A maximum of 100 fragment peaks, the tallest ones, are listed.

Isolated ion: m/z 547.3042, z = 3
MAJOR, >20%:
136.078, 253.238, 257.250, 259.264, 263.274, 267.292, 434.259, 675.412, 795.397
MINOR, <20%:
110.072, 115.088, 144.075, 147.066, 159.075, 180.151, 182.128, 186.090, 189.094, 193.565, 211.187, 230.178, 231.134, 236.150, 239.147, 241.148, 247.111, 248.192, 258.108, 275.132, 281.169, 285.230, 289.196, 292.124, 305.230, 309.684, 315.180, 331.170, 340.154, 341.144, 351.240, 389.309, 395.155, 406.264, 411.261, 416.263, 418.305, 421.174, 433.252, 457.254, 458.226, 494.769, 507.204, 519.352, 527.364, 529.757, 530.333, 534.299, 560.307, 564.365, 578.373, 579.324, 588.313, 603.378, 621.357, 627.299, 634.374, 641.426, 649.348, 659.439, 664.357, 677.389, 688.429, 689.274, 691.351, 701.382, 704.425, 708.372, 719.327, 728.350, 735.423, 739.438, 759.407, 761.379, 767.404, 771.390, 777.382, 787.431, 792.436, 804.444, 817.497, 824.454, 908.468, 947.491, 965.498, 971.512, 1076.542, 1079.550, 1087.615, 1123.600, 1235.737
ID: [TMTpro]-EIQGISEQYLR 98%
Formula: C66[13C]7H119N17[15N]2O23
Precursor mass error: +0.4 ppm
Matched intensity: 21%
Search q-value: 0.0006
Protein match: 5'-3' exoribonuclease 1 (Xrn1, G3GSY8)
Protein's organism: Cricetulus griseus
Order not shown by the fragments: I2-Q3, Q8-R11
Annotation:
m/z 136.078: imm(Y)
m/z 406.264: a1
m/z 421.174: int(EQY)
m/z 433.252: y3-H2O
m/z 434.259: b1
m/z 458.226: int(ISEQ)
m/z 519.352: a2
m/z 579.324: y4
m/z 675.412: b3
m/z 691.351: y5-NH3
m/z 708.372: y5
m/z 777.382: y6-H2O
m/z 795.397: y6
m/z 908.468: y7
m/z 947.491: y8-H2O
m/z 965.498: y8
m/z 1076.542: y9-NH3

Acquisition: The specimen is from Cricetulus griseus. Conditions of this sample: run type: fraction series; strain: CHO-K1 GS; material: cells; extract: tryptic peptides, high pH reversed-phase fraction; fraction: fraction 2. Cleaved with trypsin. The instrument in this experiment was timsTOF Pro.